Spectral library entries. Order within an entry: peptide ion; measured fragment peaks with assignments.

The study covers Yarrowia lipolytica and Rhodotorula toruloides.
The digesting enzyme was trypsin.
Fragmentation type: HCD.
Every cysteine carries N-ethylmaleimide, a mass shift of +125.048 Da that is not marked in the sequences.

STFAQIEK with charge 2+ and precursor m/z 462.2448
[
110.0704(1),
116.0695(24),
120.0797(31) <Imm-F>,
129.1012(4) <y1-H2O>,
130.0851(5) <y1-NH3>,
143.0804(30),
147.1117(10) <y1>,
161.0910(32) <a2>,
171.0753(4) <b2-H2O>,
178.3209(1),
189.0859(29) <b2>,
191.1170(5) <FA-CO internal>,
200.1020(4) <AQ internal>,
219.1120(5) <FA internal>,
221.1270(8) <TF-CO internal>,
231.1118(3) <TF-H2O internal>,
240.1346(1),
243.1337(1) <IE internal>,
249.1241(2) <TF internal>,
258.1439(6) <y2-H2O>,
276.1544(9) <y2>,
290.1496(1),
313.1842(2) <AQI internal>,
318.1435(9) <b3-H2O>,
320.1591(1) <TFA internal>,
336.1544(2) <b3>,
347.1705(13) <FAQ internal>,
368.2043(12) <y6++>,
381.2140(1),
389.2386(12) <y3>,
407.1906(2) <b4>,
418.7271(3) <y7++>,
432.2610(2),
438.2341(3),
442.2279(2) <AQIE internal>,
444.2266(2),
453.2393(14) <parent-H2O++>,
458.2027(1),
460.2541(4) <FAQI internal>,
476.2121(2),
499.2182(1),
499.2891(3) <y4-H2O>,
500.2696(6) <y4-NH3>,
517.2974(13) <y4>,
553.2950(1),
561.3005(1),
588.3340(53) <y5>,
589.3018(5),
717.3940(2) <y6-H2O>,
718.3819(1) <y6-NH3>,
735.4023(100) <y6>,
836.4474(5) <y7>,
846.4363(3)
]
Match probability: 99%